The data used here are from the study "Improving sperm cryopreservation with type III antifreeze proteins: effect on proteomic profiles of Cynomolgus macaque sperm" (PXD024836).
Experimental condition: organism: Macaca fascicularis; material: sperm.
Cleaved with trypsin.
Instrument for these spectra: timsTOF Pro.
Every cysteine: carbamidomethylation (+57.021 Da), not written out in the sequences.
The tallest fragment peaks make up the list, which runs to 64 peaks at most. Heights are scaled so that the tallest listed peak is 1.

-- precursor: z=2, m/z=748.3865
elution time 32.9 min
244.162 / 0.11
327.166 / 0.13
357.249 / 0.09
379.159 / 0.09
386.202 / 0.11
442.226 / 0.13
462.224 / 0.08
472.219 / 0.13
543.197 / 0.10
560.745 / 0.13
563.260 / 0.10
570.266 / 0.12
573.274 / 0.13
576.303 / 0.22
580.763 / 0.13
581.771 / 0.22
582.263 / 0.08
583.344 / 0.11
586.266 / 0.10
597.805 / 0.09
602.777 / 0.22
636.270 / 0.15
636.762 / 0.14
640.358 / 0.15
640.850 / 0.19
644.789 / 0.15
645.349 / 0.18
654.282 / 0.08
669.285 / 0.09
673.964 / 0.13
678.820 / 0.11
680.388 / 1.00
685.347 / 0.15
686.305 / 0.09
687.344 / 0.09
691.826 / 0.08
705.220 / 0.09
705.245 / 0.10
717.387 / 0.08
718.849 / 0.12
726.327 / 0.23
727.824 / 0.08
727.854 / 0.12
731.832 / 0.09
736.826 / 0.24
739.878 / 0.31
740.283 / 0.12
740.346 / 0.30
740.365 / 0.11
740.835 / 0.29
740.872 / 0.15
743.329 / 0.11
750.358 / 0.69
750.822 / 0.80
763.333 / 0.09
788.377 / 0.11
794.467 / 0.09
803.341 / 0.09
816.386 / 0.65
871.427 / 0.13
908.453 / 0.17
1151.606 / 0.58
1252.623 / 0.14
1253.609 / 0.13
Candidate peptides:
#1 TDKPTCIPPELPK | confident, 99%
Modifications: only the fixed ones
Molecular formula: C66H110N16O21S
Precursor error: -11.2 ppm
Bond coverage: 7 of 12
Residues the ladder does not order: T1-D2, T5-I7, P9-E10, P12-K13
Ion assignments: 244.162 y2 | 327.166 b3-H2O | 357.249 y3 | 442.226 b4 | 472.219 internal PTCI | 570.266 b10++ | 576.303 y10++ | 583.344 y5 | 640.358 y11++ | 680.388 y6 | 739.878 prec-NH3++ | 816.386 b7 | 1151.606 y10 | 1252.623 b11